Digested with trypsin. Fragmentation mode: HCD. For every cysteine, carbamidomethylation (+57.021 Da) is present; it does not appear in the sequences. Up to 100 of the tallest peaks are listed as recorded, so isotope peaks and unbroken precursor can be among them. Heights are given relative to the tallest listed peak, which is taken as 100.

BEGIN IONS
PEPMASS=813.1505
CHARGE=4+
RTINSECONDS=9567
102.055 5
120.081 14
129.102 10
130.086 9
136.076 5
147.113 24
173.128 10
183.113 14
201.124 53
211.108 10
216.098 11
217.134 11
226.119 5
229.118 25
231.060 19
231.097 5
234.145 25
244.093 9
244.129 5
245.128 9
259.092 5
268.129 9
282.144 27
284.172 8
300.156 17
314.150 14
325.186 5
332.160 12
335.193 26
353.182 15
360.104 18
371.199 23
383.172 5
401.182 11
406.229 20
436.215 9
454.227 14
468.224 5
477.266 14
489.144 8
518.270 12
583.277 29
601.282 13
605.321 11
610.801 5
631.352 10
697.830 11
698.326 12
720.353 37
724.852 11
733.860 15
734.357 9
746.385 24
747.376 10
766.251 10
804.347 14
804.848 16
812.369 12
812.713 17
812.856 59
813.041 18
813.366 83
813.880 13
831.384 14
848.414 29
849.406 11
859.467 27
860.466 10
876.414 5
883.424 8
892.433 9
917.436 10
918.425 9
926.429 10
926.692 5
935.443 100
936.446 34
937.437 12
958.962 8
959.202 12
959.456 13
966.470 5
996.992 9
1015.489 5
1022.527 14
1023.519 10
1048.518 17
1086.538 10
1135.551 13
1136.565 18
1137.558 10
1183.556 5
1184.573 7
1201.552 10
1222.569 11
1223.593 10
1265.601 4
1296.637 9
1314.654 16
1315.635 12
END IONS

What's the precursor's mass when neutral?
3248.573 Da, the result of (m/z minus 1.00728) times 4.

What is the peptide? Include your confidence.
EVAATEEDVTRLPSPTSPFSSLSQDQAATSK - near certain

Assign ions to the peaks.
147.11 = y1 | 234.15 = y2 | 335.19 = y3 | 406.23 = y4 | 477.27 = y5 | 605.32 = y6 | 720.35 = y7 | 848.41 = y8 | 935.44 = y9 | 468.22 = y9(2+) | 1048.52 = y10 | 1135.55 = y11 | 733.86 = y14(2+) | 876.41 = y17(2+) | 229.12 = b2 | 300.16 = b3 | 601.28 = b6 | 1314.65 = b12 | 892.43 = b17(2+) | 1265.60 = b24(2+) | 129.10 = y1-18 | 130.09 = y1-17 | 831.38 = y8-17 | 917.44 = y9-18 | 918.43 = y9-17 | 724.85 = y14-18(2+) | 959.46 = y19-18(2+) | 211.11 = b2-18 | 282.14 = b3-18 | 353.18 = b4-18 | 454.23 = b5-18 | 583.28 = b6-18 | 1183.56 = b11-18 | 1296.64 = b12-18 | 883.42 = b17-18(2+) | 102.06 = a1 | 201.12 = a2 | 216.10 = int(SQ) | 217.13 = int(PF-28) | 226.12 = int(AAT-18) | 231.10 = int(TE) | 244.09 = int(QD) | 244.13 = int(AAT) | 245.13 = int(PF) | 259.09 = int(EE) | 314.15 = int(SPF-18) | 332.16 = int(SPF) | 120.08 = Imm-F | 734.36 = y14(2+)+i | 936.45 = y9+i